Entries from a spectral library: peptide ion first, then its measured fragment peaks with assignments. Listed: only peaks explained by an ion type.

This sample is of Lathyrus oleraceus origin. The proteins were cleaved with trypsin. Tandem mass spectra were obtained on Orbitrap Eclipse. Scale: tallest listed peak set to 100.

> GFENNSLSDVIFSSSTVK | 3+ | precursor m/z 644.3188
120.080   33 imm. F
129.101   11 y1-18
130.086   7 y1-17
147.112   11 y1
177.102   17 a2
205.097   5 b2
246.180   9 y2
360.226   5 internal VIF
434.262   5 y4
521.293   13 y5
608.325   42 y6
737.381   5 y7-18
745.316   6 b7-17
755.394   100 y7
868.479   41 y8
964.401   15 b9
967.546   6 y9
1169.605   9 y11
Conf.: 0.99

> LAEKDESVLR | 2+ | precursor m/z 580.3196
84.044   5 imm. E-18
84.080   13 imm. K-17
86.096   15 imm. L/I
102.054   10 imm. E
157.133   29 a2
173.092   4 internal AE-28
175.119   20 y1
185.128   24 b2
201.087   4 internal AE
240.134   29 internal EK-18
258.145   24 internal EK
271.177   4 y2-17
288.203   6 y2
314.172   5 b3
387.189   4 b7^2
387.271   5 y3
415.227   5 y7-17^2
423.738   35 y7^2
474.305   20 y4
479.254   39 y8-18^2
488.260   24 y8^2
523.778   58 y9^2
557.293   5 b5
571.311   9 parent-18^2
585.334   3 y5-18
603.346   40 y5
700.366   3 y6-18
718.373   100 y6
846.469   51 y7
957.503   6 y8-18
975.512   45 y8
1046.547   12 y9
Conf.: 0.99

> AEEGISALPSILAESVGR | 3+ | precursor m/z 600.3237
129.102   7 internal VG-28
157.097   5 internal VG
157.133   6 internal AL-28
167.080   8 internal PS-18
173.092   20 a2
173.128   5 internal IS-28
175.118   13 y1
183.112   4 internal IS-18
185.091   9 internal PS
185.128   4 internal AL
201.086   23 b2
201.123   5 internal IS
232.140   7 y2
254.149   12 internal ISA-18
272.160   6 internal ISA
280.165   8 internal LPS-18
298.176   8 internal LPS
330.128   6 b3
331.208   6 y3
387.147   4 b4
418.241   32 y4
472.242   10 a5
500.233   5 b5
514.790   12 y10^2
515.289   12 y10^2 13C
529.267   5 y5-18
547.284   54 y5
618.321   100 y6
640.294   10 b7-18
658.306   13 b7
731.405   57 y7
753.375   9 b8-18
771.389   23 b8
844.488   18 y8
931.520   22 y9
937.463   9 b10-18
955.478   8 b10
1010.558   9 y10-18
1028.570   42 y10
1068.561   4 b11
Conf.: 0.99

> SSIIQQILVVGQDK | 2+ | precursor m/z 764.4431
129.102   10 y1-18
173.128   8 internal SI-28
199.180   12 internal II-28
201.123   5 internal SI
227.175   8 internal II
242.150   22 internal IQ
244.129   11 y2-18
257.124   10 internal QQ
262.140   18 y2
270.145   100 b3-18
288.156   29 b3
314.208   7 internal SII
355.234   9 internal IIQ
370.209   17 internal IQQ
373.245   9 a4
390.199   6 y3
400.186   9 internal VGQD
401.240   20 b4
447.220   80 y4
483.294   13 internal IIQQ
511.289   6 b5-18
529.295   8 b5
546.290   72 y5
555.320   19 y10-18^2
639.347   8 b6-18
645.358   53 y6
657.358   11 b6
752.433   6 b7-18
758.442   83 y7
770.442   12 b7
871.526   63 y8
981.567   7 y9-18
982.560   25 y9-17
999.585   67 y9
1109.632   9 y10-18
1110.617   41 y10-17
1127.644   78 y10
1240.727   35 y11
Conf.: 0.99